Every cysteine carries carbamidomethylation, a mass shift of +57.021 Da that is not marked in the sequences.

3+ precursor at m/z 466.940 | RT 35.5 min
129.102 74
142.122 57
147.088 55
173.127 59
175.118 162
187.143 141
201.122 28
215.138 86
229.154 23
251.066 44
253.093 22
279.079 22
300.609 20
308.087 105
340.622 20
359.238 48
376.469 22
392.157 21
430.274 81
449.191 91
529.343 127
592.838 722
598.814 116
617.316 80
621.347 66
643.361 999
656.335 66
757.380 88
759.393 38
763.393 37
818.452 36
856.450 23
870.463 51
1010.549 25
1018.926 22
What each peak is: y1+ +R 175.12, y3+ +AI 359.24, y4+ +A 430.27, y5+ +V 529.34, y7+ +DD 759.39, y11++ 592.84, y12++ +T 643.36, b2+ +IT 215.14, b8+ 870.46, a2+ 187.14
What it could be:
* ITGVRIDDVAAIR: almost certain
Modifications: none
Formula: C60H107N19O19
Backbone bonds with an ion: 7 of 12
Taxon: Mycolicibacterium smegmatis
Observed mass: 1397.798 Da
Order not fixed by the main ion series: G3-I6, A11-I12

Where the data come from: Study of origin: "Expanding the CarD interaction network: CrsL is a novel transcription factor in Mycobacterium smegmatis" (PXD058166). organism=Mycolicibacterium smegmatis. Sample conditions: material: cells; genotype: ApeB-FLAG; treatment: anhydrotetracycline induction; dose: 10 ng/mL anhydrotetracycline; time: stationary phase (24 h); medium: Middlebrook 7H9 with 0.2% glycerol and 0.05% Tween 80; extract: anti-FLAG immunoprecipitation eluate. Peptides were produced with trypsin as the protease. MS instrument: Orbitrap Fusion Lumos | fragmentation: HCD.